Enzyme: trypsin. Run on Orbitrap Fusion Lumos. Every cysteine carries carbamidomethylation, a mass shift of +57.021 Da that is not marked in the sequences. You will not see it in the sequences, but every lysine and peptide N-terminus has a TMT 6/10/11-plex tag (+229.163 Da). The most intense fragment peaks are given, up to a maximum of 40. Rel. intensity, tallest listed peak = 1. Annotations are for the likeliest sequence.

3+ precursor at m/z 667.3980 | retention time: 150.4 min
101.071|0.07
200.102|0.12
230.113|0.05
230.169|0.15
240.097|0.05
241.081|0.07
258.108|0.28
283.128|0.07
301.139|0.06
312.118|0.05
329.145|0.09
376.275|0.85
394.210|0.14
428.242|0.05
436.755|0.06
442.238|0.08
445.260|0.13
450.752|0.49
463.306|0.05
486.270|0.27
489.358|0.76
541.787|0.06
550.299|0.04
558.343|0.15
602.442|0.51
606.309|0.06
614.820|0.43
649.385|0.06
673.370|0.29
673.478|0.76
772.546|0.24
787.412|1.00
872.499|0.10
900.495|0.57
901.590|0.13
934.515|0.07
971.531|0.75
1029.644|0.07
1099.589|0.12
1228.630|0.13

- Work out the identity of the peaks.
  y1 +K (376.28); y2 +L (489.36); y3 +L (602.44); y4 +A (673.48); y5 +V (772.55); y6 +E (901.59); y7 +Q (1029.64); b2 +SQ (445.26); b3 +L (558.34); b4 +D (673.37); b5 +N (787.41); b6 +L (900.50); b7 +A (971.53); b8 +Q (1099.59); b9 +E (1228.63); a6 (872.50); internal AQ (200.10); internal QE-28 (230.11); internal QE-18 (240.10); internal QE (258.11); internal AQE (329.15); imm. Q (101.07); cleaved tag (230.17)

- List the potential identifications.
  SQLDNLAQEVALLK
Reliability: 0.99
Could also be: none

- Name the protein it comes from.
  C-type lectin domain family 3 member B (CLEC3B, A0ABI8ARZ4), residues 86 to 99.

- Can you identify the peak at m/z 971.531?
  The identity of the m/z 971.531 peak is b7: the first 7 residues (SQLDNLA), charge 1+.